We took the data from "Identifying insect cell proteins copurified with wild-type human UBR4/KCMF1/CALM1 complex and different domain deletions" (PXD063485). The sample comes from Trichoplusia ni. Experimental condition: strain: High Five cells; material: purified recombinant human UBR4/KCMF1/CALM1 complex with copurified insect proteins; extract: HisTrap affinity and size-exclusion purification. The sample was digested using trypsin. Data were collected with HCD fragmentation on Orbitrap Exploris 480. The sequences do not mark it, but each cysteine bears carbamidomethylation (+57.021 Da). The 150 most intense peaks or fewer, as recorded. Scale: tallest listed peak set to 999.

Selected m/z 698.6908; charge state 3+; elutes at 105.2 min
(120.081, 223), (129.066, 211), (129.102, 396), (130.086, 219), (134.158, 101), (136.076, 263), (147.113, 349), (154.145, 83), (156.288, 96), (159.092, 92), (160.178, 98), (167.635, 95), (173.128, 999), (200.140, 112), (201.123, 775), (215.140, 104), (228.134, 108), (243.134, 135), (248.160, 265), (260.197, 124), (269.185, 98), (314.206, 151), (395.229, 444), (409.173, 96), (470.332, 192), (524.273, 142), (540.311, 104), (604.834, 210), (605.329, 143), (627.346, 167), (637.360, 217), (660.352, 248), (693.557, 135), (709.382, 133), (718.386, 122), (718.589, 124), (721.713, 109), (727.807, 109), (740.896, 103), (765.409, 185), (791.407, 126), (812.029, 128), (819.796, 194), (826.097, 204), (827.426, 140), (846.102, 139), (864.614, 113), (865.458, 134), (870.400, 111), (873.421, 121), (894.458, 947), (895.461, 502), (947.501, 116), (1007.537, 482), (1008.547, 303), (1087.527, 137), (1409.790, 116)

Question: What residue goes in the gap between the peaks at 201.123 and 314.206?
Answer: The step is 113.083; leucine or isoleucine (L/I) has residue mass 113.084 and matches it.

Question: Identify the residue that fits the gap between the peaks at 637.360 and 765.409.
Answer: Between the peaks lies a gap of 128.049, matching glutamine (Q), for which the residue mass is 128.059.

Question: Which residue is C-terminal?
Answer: K, that is, lysine.

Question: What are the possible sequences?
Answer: SLLSEENSNLIEQLEFTK
Probability: 0.99
Alternative assignments: none close

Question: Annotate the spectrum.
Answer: 147.113 (y_1), 248.160 (y_2), 395.229 (y_3), 524.273 (y_4), 637.360 (y_5), 765.409 (y_6), 894.458 (y_7), 1007.537 (y_8), 718.386 (y_12²⁺), 201.123 (b_2), 314.206 (b_3), 1087.527 (b_10), 129.102 (y_1-H2O), 130.086 (y_1-NH3), 173.128 (a_2), 200.140 (internal-NL-CO), 215.140 (internal-IE-CO), 228.134 (internal-NL), 243.134 (internal-IE), 120.081 (Imm-F), 895.461 (y_7 13C), 1008.547 (y_8 13C)

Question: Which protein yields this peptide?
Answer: Golgin subfamily A member 2 (LOC113501252, A0A7E5WBU3), residues 177 to 194.

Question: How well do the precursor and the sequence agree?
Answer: The deviation from the calculated m/z of 698.6916 is -1.1 ppm.